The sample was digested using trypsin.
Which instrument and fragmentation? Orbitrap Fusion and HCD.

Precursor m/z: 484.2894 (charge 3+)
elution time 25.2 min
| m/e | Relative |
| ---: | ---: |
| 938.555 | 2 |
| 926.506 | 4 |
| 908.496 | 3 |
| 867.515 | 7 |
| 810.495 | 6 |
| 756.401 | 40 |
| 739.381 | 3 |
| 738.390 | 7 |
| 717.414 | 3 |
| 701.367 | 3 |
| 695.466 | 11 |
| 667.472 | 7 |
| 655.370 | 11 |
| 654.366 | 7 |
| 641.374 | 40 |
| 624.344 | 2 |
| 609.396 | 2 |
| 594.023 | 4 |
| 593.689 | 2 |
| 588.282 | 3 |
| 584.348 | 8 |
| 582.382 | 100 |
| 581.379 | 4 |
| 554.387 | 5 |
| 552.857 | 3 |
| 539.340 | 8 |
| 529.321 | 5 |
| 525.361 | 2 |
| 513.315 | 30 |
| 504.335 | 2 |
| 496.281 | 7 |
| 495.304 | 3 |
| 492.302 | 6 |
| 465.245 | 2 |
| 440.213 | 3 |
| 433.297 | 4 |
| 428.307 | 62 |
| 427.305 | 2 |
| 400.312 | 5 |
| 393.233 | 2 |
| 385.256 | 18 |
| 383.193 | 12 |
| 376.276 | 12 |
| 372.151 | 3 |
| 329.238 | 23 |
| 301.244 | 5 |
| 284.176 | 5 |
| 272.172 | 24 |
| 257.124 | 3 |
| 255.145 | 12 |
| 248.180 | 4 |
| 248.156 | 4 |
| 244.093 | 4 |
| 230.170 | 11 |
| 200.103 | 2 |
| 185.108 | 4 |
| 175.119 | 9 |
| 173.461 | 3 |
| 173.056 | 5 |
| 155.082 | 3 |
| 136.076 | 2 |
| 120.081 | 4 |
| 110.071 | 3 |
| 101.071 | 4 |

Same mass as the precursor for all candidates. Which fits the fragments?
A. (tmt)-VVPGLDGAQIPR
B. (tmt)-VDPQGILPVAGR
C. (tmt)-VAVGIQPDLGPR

Best fit: A

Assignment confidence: 0.99
Assignments: 101.071 (imm. Q), 155.082 (internal PG), 173.056 (internal DG), 175.119 (y1), 200.103 (internal AQ), 230.170 (whole tag), 244.093 (internal DGA), 255.145 (y2-NH3), 257.124 (internal GAQ), 272.172 (y2), 301.244 (a1), 329.238 (b1), 372.151 (internal DGAQ), 383.193 (internal PGLD), 385.256 (y3), 400.312 (a2), 428.307 (b2), 440.213 (internal PGLDG), 495.304 (y4-H2O), 513.315 (y4), 525.361 (b3), 554.387 (a4), 582.382 (b4), 584.348 (y5), 624.344 (y6-NH3), 641.374 (y6), 667.472 (a5), 695.466 (b5), 738.390 (y7-H2O), 739.381 (y7-NH3), 756.401 (y7), 810.495 (b6), 867.515 (b7), 908.496 (y9-H2O), 926.506 (y9), 938.555 (b8)